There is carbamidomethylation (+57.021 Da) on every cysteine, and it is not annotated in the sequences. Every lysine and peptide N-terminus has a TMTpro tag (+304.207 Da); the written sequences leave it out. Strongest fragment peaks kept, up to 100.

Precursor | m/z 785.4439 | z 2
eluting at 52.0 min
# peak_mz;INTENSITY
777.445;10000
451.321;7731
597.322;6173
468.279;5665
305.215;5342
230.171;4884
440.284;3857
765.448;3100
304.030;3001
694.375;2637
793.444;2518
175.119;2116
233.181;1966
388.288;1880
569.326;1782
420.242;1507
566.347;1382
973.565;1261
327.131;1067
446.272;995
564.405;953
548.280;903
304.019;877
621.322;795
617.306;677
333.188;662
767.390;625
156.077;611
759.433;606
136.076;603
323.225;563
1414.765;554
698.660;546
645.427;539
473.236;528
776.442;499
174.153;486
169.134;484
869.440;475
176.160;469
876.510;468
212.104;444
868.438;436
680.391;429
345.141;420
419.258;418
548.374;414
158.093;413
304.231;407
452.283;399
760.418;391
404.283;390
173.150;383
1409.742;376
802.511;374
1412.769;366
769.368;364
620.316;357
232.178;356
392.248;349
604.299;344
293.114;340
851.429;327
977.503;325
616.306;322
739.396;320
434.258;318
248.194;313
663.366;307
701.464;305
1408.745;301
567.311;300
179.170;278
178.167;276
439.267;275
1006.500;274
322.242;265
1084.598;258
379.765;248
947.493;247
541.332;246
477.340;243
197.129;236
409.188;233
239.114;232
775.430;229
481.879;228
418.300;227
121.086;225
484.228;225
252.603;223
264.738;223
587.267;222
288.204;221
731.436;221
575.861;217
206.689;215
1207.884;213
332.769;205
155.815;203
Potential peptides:
1) YEPVPNDK - 99%
Formula: C59[13C]14H114N12[15N]4O21; Share of listed intensity explained: 58%; Bonds covered: 7 of 7; Observed mass: 1568.873 Da; Residues the ladder does not order: none
Fragment ions: immonium Y (136.076), int(PV-CO) (169.134), int(PV) (197.129), int(PN) (212.104), tag ion (305.215), int(PND) (327.131), a1 (440.284), y1 (451.321), b1 (468.279), y2 (566.347), a2 (569.326), b2 (597.322), y3-NH3 (663.366), y3 (680.391), b3 (694.375), y4-H2O (759.433), y4-NH3 (760.418), a4 (765.448), b4-H2O (775.430), precursor-H2O++ (776.442), y4 (777.445), b4 (793.444), y5 (876.510), y6 (973.565), y7-H2O (1084.598)

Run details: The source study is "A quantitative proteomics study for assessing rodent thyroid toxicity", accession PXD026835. This one is from Rattus norvegicus. Conditions of this sample: strain: Wistar (RjHan:WI), male; material: liver; fraction: 1. The digest was prepared with trypsin. The fragmentation method was HCD, and the measurements were made on Q Exactive HF.